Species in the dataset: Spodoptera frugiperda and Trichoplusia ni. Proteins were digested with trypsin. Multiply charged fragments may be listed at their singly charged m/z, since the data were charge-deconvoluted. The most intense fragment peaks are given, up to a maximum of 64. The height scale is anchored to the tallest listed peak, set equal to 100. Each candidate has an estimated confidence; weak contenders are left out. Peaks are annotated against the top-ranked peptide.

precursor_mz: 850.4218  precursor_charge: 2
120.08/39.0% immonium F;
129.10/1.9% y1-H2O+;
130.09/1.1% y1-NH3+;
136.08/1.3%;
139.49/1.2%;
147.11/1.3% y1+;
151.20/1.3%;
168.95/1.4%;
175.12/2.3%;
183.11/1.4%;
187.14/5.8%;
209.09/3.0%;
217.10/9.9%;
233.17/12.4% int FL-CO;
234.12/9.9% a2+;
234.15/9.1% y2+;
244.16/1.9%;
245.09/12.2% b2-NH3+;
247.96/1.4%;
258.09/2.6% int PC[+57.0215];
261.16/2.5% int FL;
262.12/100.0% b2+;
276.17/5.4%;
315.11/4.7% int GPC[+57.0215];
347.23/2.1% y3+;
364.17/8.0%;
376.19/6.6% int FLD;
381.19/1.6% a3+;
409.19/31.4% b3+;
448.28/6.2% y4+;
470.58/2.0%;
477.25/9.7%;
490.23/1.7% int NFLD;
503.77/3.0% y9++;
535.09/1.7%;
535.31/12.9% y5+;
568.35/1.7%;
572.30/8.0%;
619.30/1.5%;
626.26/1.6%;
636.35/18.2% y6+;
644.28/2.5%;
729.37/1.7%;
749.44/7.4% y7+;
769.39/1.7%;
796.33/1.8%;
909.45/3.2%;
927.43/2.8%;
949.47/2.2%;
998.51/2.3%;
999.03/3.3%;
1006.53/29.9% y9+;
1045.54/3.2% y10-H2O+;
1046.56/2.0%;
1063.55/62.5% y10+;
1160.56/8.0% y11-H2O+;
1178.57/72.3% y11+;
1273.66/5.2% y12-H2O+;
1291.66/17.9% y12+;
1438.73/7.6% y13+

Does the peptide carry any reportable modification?
Yes. To be listed: carbamidomethylation on C8.

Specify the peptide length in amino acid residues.
15 residues.

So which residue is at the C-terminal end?
K (lysine).

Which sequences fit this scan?
FNFLDGPC[+57.0215]LTSTLSK
Chance of being right: 0.99
Close rivals: none found